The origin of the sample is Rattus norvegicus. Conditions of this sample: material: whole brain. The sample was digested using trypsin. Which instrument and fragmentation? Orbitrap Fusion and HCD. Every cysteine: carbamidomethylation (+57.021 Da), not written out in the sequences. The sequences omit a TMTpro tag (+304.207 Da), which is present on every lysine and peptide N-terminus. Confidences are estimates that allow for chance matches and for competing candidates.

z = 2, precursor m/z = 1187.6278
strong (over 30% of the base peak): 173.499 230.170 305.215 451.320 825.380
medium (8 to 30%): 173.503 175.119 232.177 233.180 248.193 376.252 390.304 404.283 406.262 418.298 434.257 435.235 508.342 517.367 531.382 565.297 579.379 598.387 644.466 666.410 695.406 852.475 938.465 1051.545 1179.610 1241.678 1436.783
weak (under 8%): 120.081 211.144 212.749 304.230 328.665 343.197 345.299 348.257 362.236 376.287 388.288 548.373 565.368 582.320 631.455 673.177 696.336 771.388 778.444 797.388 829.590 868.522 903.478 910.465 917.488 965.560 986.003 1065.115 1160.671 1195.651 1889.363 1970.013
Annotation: y1+ +K at 451.32; y2+ +G at 508.34; y3+ +A at 579.38; y4+ +S at 666.41; y6+ +GE at 852.48; y7+ +L at 965.56; y9+ +TE at 1195.65; y11+ +LQ at 1436.78; b1+ +E at 434.26; b2+ +M at 565.30; b3+ +M at 696.34; b4+ +E at 825.38; b5+ +I at 938.47; b6+ +L at 1051.55; b7+ +Q at 1179.61; a1+ at 406.26; a4+ at 797.39; a5+ at 910.47; int LQT at 343.20; tag ion at 305.22
Ranked matches:
1. EMMEILQTELGESAGK, firm
PTMs: only the fixed ones; Precursor error: -0.3 ppm; Matched intensity: 41%; Bond coverage: 13 of 15; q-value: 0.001; Protein: GRIP and coiled-coil domain-containing protein 2 (Gcc2, D3ZZL9); Residues: 480-495; Observed mass: 2373.241 Da